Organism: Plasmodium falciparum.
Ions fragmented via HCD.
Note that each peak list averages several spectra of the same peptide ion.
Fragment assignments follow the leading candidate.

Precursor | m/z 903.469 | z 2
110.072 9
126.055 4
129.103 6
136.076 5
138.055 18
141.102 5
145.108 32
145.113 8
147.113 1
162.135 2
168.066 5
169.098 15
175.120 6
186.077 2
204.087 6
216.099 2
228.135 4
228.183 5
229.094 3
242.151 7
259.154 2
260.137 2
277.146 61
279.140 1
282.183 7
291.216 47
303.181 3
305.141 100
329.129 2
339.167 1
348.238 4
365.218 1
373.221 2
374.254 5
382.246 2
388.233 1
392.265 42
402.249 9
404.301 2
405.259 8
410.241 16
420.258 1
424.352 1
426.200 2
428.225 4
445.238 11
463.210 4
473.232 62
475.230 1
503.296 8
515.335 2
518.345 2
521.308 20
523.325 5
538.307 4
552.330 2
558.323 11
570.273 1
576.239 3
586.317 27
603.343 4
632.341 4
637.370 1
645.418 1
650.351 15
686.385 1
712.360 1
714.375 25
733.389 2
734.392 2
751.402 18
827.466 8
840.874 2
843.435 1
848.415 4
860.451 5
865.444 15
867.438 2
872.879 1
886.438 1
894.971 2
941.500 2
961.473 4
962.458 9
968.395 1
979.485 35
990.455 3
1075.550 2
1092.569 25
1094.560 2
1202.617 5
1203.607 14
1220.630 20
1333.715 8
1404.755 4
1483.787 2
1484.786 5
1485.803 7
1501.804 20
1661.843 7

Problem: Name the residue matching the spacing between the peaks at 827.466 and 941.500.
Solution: Difference 114.034, in line with asparagine (N) (residue mass 114.043).

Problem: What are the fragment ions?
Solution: 291.216 = y1 | 392.265 = y2 | 521.308 = y3 | 650.351 = y4 | 751.402 = y5 | 865.444 = y6 | 979.485 = y7 | 1092.569 = y8 | 1220.630 = y9 | 1333.715 = y10 | 1404.755 = y11 | 1501.804 = y12 | 305.141 = b1 | 473.232 = b3 | 586.317 = b4 | 714.375 = b5 | 827.466 = b6 | 941.500 = b7 | 374.254 = y2-H2O | 503.296 = y3-H2O | 632.341 = y4-H2O | 733.389 = y5-H2O | 848.415 = y6-NH3 | 961.473 = y7-H2O | 962.458 = y7-NH3 | 1075.550 = y8-NH3 | 1202.617 = y9-H2O | 1203.607 = y9-NH3 | 1483.787 = y12-H2O | 1484.786 = y12-NH3 | 277.146 = a1 | 445.238 = a3 | 558.323 = a4 | 686.385 = a5 | 141.102 = internal PA-CO | 169.098 = internal PA | 216.099 = internal NT | 228.135 = internal IN | 229.094 = internal NN | 242.151 = internal IQ | 282.183 = internal PAI | 410.241 = internal PAIQ | 523.325 = internal PAIQI | 637.370 = internal PAIQIN | 145.108 = intact tag | 1485.803 = y12-NH3 M+1

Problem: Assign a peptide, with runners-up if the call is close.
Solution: [+144.1021]-C[+57.0215]PAIQINNTEETK[+144.1021]
Reliability: near certain, 99%

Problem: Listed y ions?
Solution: y1, y2, y3, y4, y5, y6, y7, y8, y9, y10, y11 and y12.